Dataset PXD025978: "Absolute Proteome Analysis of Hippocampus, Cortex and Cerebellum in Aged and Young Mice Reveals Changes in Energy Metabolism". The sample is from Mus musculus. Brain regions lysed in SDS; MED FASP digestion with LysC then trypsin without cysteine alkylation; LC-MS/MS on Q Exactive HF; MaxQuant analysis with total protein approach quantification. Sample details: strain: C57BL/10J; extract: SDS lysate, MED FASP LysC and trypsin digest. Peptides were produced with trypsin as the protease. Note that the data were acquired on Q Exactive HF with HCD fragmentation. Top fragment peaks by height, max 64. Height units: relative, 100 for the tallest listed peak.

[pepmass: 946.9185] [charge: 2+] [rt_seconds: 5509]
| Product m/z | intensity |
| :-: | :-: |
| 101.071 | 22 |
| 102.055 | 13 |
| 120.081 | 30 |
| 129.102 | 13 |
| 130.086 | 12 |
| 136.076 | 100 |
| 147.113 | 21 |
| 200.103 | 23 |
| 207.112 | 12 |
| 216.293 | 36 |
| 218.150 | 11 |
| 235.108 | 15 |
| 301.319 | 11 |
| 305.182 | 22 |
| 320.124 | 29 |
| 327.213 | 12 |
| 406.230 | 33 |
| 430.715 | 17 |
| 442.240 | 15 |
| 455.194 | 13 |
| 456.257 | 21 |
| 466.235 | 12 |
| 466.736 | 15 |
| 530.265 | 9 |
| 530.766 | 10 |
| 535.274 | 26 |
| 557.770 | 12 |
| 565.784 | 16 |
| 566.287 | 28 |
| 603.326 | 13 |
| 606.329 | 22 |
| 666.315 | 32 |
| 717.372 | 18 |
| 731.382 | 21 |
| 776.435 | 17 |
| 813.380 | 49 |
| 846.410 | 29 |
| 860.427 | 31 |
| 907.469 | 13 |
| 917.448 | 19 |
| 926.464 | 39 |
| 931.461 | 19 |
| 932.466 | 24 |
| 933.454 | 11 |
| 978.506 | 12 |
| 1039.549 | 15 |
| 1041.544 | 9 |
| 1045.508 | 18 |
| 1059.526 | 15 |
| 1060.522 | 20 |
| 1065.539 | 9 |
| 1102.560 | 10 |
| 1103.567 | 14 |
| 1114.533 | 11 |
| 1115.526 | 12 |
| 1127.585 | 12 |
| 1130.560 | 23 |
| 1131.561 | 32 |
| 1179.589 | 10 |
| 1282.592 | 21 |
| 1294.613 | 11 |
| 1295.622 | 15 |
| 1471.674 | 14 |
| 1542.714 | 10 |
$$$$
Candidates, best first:
1. FGDYQCNSAMGISQMLK | very strong, 99%
Mods: none
Formula: C80H125N21O26S3
Bonds covered: 9 of 16
From protein: Arginine--tRNA ligase, cytoplasmic (Rars1, Q9D0I9)
Location: 110-126
Protein's organism: Mus musculus
Neutral mass: 1891.822 Da
Peak annotations: Q immonium at 101.07 | F immonium at 120.08 | y1-H2O at 129.10 | y1-NH3 at 130.09 | Y immonium at 136.08 | y1 at 147.11 | b3 at 320.12 | y5 at 606.33 | y7 at 776.44 | y8 at 907.47 | y9 at 978.51 | y10 at 1065.54 | y11 at 1179.59 | y12 at 1282.59
Probably mixed in: RAVDFQEAQSYADDNSLLFMETSAK, charge 3, m/z 946.11; its peaks: y2 at 218.15 | y3 at 305.18 | b3 at 327.21 | y4 at 406.23 | b4 at 442.24 | y5 at 535.27 | y6 at 666.32 | b6 at 717.37 | y7 at 813.38 | b7 at 846.41 | b8 at 917.45 | y8 at 926.46 | y9 at 1039.55 | b9 at 1045.51